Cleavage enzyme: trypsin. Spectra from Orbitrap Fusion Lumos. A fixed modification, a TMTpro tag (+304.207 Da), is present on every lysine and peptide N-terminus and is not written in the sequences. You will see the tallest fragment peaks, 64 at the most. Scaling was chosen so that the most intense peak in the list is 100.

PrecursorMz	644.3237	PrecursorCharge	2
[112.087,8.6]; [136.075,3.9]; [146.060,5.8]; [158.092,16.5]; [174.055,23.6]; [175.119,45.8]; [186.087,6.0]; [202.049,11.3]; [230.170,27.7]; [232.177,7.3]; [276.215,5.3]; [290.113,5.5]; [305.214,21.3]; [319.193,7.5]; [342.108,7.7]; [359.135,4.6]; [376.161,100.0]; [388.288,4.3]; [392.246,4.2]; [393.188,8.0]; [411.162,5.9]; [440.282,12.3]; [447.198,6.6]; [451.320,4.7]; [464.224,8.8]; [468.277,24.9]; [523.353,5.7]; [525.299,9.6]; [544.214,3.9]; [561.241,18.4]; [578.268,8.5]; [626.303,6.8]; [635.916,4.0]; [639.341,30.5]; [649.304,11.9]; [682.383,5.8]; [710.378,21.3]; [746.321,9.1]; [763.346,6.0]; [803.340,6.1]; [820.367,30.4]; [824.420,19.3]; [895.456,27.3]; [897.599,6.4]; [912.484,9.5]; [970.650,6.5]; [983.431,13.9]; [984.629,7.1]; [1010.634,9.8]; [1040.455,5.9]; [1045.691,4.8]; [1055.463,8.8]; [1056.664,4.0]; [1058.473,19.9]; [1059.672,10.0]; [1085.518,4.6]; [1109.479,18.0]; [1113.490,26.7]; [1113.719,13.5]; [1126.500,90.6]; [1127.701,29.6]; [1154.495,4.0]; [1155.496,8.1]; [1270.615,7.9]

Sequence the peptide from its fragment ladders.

The neutral mass calculated from the precursor m/z 644.3237 and charge 2+ is 1286.633 Da.

Beginning at water plus a proton (19.018), read the y ions from the C-terminus:
y1 175.119: +156.101 = R
y 393.188: +218.069 = a gap consistent with A + M(+15.99), or M + S
y 464.224: +71.036 = A
y 578.268: +114.044 = N
y 649.304: +71.036 = A
y 763.346: +114.042 = N
y 820.367: +57.021 = G
Mass difference, last y ion to MH+: 467.27 = Y with the terminal +304.21

b series, N-terminal end first, starting from the mass of a proton (1.007):
b1 468.277: +467.270 = Y with the terminal +304.21
b2 525.299: +57.022 = G
b3 639.341: +114.042 = N
b4 710.378: +71.037 = A
b5 824.420: +114.042 = N
b6 895.456: +71.036 = A
Subtracting water and the last b ion from MH+: 374.17 = an open gap

Putting the steps together: YGNANA{218.069}R. This is not a full sequence.

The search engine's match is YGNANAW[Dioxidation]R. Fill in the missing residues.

218.069 = W[Dioxidation] (calculated 218.069)
Its calculated mass is 1286.633 Da, and the precursor gives 1286.633.

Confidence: 0.90
Ion assignments: 112.087 is imm R-NH3; 136.075 is imm Y; 158.092 is y1-NH3; 175.119 is y1; 186.087 is NA internal; 290.113 is AW[Dioxidation] internal; 305.214 is whole tag; 376.161 is y2-NH3; 393.188 is y2; 440.282 is a1; 447.198 is y3-NH3; 464.224 is y3; 468.277 is b1; 525.299 is b2; 561.241 is y4-NH3; 578.268 is y4; 639.341 is b3; 649.304 is y5; 682.383 is a4; 710.378 is b4; 746.321 is y6-NH3; 763.346 is y6; 803.340 is y7-NH3; 820.367 is y7; 824.420 is b5; 895.456 is b6